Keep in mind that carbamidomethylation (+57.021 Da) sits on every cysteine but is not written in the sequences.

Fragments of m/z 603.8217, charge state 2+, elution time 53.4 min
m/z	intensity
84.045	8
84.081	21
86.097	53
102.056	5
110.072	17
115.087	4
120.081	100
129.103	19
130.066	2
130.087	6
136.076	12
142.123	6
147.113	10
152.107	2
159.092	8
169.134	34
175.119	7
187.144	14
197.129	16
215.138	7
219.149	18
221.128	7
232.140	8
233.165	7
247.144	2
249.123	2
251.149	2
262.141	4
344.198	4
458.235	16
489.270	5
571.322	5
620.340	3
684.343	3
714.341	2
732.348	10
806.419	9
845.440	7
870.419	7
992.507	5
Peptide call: LTFLENGGLDK
ID confidence: very high
Modified residues: none | Mass error: -0.3 ppm | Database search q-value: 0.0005
What each peak is: 84.045 (E-H2O immonium); 84.081 (K-NH3 immonium); 86.097 (L/I immonium); 102.056 (E immonium); 120.081 (F immonium); 129.103 (y1-H2O); 130.087 (y1-NH3); 147.113 (y1); 187.144 (a2); 197.129 (b2-H2O); 215.138 (b2); 221.128 (internal TF-CO); 249.123 (internal TF); 262.141 (y2); 344.198 (b3-H2O); 489.270 (y5); 714.341 (y7-H2O); 732.348 (y7); 845.440 (y8); 992.507 (y9)

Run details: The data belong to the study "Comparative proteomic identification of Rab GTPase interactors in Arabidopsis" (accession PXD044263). Sample source (organism): Arabidopsis thaliana. Experimental condition: strain: Col-0; material: roots; treatment: naphthyl acetic acid; dose: 5 µM; time: 3 days after treatment (17 days growth); medium: 0.3x Murashige and Skoog, 1% sucrose, liquid; extract: anti-GFP co-immunoprecipitation of crosslinked microsomes. The proteins were cleaved with trypsin. Data were collected on Q Exactive.